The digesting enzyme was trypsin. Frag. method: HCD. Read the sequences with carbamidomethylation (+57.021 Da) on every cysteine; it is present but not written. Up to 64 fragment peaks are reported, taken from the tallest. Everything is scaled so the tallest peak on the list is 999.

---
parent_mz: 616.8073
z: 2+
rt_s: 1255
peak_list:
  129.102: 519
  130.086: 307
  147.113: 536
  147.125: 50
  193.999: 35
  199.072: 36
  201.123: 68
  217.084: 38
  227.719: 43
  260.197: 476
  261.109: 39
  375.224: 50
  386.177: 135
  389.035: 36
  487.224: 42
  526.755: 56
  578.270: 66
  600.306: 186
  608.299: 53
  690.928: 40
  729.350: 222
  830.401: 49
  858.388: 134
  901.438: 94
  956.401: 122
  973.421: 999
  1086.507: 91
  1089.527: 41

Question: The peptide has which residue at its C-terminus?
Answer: Lysine (K)

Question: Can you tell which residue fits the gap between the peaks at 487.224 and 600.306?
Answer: Peak-to-peak difference 113.082; matches leucine or isoleucine (L/I), residue mass 113.084.

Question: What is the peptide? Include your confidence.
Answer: RNDTLEEDLK
Assignment confidence: very high

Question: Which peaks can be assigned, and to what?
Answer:
y1 +K	147.113
y2 +L	260.197
y3 +D	375.224
b3 +RND	386.177
b4 +T	487.224
b5 +L	600.306
b6 +E	729.350
b7 +E	858.388
b8 +D	973.421
b9 +L	1086.507
y1-H2O	129.102
y1-NH3	130.086
b8-NH3	956.401
a7	830.401
precursor-NH3++	608.299

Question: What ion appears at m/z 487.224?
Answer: The peak at m/z 487.224 belongs to b4, i.e. the first 4 residues (RNDT), charge 1+.